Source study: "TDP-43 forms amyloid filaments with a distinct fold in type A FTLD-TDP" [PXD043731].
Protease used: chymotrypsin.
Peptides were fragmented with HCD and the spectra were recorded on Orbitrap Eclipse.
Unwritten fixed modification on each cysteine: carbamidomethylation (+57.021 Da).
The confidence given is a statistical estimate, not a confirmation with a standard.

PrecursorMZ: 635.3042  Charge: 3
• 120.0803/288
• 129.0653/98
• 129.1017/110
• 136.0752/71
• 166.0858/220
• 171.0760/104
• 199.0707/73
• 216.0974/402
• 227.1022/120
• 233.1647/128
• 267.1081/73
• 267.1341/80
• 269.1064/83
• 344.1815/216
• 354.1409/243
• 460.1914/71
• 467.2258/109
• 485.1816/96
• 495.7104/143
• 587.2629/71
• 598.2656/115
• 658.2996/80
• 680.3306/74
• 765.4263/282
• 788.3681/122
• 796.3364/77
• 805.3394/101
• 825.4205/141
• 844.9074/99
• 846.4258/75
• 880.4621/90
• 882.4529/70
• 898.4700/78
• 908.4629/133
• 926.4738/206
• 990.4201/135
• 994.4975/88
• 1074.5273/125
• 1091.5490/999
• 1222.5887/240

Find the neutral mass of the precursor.
The calculation (m/z − 1.00728) × 3 returns 1902.891 Da.

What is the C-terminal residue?
F, that is, phenylalanine.

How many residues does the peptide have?
16 residues.

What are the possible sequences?
TNLSEHMPNDTRLQTF [almost certain]

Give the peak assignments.
120.0803 (F immonium) | 166.0858 (y(1)) | 199.0707 (b(2)-NH3) | 216.0974 (b(2)) | 267.1081 (internal EH) | 267.1341 (y(2)) | 269.1064 (internal HM) | 354.1409 (internal SEH) | 467.2258 (internal LSEH) | 485.1816 (internal SEHM) | 680.3306 (y(11)^2) | 765.4263 (y(6)) | 788.3681 (y(13)^2) | 796.3364 (b(7)-NH3) | 844.9074 (y(14)^2) | 994.4975 (y(8)) | 1074.5273 (y(9)-NH3) | 1091.5490 (y(9)) | 1222.5887 (y(10))